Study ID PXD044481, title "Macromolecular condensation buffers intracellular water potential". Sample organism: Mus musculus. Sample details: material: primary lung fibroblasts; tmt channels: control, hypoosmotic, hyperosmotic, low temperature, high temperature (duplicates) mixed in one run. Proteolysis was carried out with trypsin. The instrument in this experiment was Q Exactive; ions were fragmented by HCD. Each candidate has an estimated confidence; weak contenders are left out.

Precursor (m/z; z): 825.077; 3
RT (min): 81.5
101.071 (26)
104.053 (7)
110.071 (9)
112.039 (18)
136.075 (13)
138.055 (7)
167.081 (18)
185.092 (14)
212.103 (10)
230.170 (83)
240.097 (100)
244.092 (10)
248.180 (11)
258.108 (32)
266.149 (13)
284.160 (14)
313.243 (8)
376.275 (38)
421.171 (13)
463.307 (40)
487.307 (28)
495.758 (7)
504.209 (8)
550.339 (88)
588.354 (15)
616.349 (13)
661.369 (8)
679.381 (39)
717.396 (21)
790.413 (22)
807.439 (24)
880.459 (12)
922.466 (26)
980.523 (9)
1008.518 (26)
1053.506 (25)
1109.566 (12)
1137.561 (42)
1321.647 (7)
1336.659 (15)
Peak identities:
101.07	imm Q
104.05	imm M
136.08	imm Y
167.08	internal PS-H2O
185.09	internal PS
230.17	tag ion
240.10	b2-H2O
244.09	internal DQ
258.11	b2
266.15	internal PSV-H2O
284.16	internal PSV
376.28	y1
421.17	b3
463.31	y2
487.31	internal EK[TMT6plex]
495.76	b6-H2O²⁺
504.21	b4-H2O
550.34	y3
588.35	internal TEK[TMT6plex]
616.35	internal EK[TMT6plex]E
661.37	y4-H2O
679.38	y4
717.40	internal TEK[TMT6plex]E
790.41	y5-NH3
807.44	y5
922.47	y6
980.52	a6
1008.52	b6
1053.51	y7
1109.57	a7
1137.56	b7
1321.65	b9
1336.66	y10
Peptide call: [Acetyl]-SQYTEK[TMT6plex]EPSVMDQESSK[TMT6plex] 0.99
PTMs: acetylation on the N-terminus, a TMT 6/10/11-plex tag on K6 and a TMT 6/10/11-plex tag on K17 | Formula: C99[13C]8H171N23[15N]2O39S | Calculated mass: 2472.2096 Da | Explained intensity: 92% | Bond coverage: 12 of 16 | Taxon: Mus musculus | Measured neutral mass: 2472.209 Da | Order not fixed by the main ion series: S1-Q2, T4-K6, P8-S9